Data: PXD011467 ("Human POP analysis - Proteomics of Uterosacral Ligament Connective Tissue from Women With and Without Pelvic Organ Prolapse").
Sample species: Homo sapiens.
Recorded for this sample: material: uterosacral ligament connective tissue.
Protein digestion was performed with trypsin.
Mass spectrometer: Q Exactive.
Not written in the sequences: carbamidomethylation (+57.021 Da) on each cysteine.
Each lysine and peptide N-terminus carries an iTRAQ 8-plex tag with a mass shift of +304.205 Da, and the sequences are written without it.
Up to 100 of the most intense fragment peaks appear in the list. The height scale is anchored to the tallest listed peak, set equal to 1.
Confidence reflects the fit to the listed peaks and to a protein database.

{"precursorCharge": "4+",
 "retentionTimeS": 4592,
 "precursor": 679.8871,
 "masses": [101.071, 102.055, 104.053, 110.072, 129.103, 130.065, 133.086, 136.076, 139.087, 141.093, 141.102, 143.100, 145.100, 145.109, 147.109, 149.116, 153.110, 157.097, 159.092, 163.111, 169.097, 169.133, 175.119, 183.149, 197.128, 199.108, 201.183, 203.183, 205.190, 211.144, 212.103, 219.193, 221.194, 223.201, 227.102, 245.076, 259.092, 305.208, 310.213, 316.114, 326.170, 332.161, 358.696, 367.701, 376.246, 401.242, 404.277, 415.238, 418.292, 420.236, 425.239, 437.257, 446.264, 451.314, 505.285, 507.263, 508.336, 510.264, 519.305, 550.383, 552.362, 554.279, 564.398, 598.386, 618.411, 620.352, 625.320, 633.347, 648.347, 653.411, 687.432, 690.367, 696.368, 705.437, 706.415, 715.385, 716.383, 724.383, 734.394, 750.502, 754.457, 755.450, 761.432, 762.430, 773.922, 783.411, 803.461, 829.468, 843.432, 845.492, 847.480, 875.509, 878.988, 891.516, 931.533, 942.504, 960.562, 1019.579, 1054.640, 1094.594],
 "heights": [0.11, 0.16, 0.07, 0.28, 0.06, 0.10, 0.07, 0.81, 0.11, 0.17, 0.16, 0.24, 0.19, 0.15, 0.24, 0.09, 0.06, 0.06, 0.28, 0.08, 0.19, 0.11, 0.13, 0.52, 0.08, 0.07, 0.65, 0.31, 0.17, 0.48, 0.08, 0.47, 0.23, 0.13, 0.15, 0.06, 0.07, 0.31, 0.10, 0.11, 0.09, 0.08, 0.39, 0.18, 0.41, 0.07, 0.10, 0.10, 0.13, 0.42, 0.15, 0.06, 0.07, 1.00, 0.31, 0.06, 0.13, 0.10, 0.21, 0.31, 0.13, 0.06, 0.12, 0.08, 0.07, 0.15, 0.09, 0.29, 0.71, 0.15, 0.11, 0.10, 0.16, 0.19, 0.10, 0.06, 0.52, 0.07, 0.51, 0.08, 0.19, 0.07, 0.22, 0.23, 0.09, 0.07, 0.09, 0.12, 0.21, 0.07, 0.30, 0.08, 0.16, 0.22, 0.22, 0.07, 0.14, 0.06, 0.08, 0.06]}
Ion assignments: 101.071 (immonium Q) | 102.055 (immonium E) | 110.072 (immonium H) | 305.208 (whole tag) | 310.213 (int. PLV) | 316.114 (int. DEA) | 376.246 (b1) | 425.239 (int. PLVD) | 437.257 (y5-H2O^2) | 446.264 (y5^2) | 451.314 (y1) | 505.285 (b2) | 552.362 (y2) | 554.279 (int. PLVDE) | 625.320 (int. PLVDEA) | 633.347 (b3) | 653.411 (y3) | 715.385 (y10-H2O^2) | 716.383 (b4-H2O) | 724.383 (y10^2) | 734.394 (b4) | 754.457 (y4) | 773.922 (y11^2) | 829.468 (b5-H2O) | 847.480 (b5) | 878.988 (y13^2) | 891.516 (y5) | 960.562 (b6) | 1019.579 (y6)
Possible peptides:
- AEQTILPLVDEALQHTTTK, probability 0.99
Modified residues: only the fixed ones
Mass error: -2.8 ppm
Matched intensity: 33%
Bonds covered: 14 of 18
Protein: Laminin subunit alpha-2 (LAMA2, P24043)
Position in protein: 1190-1208
Precursor neutral mass: 2715.519 Da